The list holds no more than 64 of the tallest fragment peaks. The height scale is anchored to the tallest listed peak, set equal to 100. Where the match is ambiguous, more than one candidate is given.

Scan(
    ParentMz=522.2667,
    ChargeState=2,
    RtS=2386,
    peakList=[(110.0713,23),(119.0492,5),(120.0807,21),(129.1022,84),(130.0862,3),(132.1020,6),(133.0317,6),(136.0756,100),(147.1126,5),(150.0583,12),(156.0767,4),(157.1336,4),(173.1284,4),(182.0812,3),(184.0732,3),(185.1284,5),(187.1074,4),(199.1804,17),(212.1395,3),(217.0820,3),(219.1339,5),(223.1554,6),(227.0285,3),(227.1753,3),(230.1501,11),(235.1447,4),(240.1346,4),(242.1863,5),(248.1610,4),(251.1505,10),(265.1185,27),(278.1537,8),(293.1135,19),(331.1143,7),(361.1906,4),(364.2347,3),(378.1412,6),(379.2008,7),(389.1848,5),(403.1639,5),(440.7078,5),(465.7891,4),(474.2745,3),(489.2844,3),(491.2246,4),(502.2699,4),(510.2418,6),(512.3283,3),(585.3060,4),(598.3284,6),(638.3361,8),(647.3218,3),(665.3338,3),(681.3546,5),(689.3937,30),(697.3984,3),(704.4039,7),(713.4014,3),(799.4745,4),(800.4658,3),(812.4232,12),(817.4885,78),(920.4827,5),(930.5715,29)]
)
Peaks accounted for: y1 +M = 150.0583 | y2 +K = 278.1537 | y3 +T = 379.2008 | y4 +M = 510.2418 | y5 +K = 638.3361 | b2 +YE = 293.1135 | b5 +IKM = 665.3338 | y3-H2O = 361.1906 | b5-H2O = 647.3218 | a2 = 265.1185 | int(IKMT) = 474.2745 | int(KMTK) = 489.2844 | int(EIKM) = 502.2699 | imm(Y) = 136.0756
Assignment: YEIKMTKM - 99%
Modified residues: none
Chemical formula: C46H78N10O13S2
Mass error: -0.3 ppm
Share of listed intensity explained: 30%
Backbone bonds with an ion: 6 of 7
Source protein: Metalloproteinase inhibitor 1 (TIMP1, P01033)
Species: Homo sapiens
Precursor neutral mass: 1042.519 Da
Stretches of unproven order: Y1-E2

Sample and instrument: Taxon: Homo sapiens. Recorded for this sample: material: lung tumor tissue; clinical group: non-small cell lung carcinoma; extract: MHC class I immunoprecipitation (W6/32), eluted peptides. Proteolytic digestion was not part of the sample preparation. The measurements were made on orbitrap.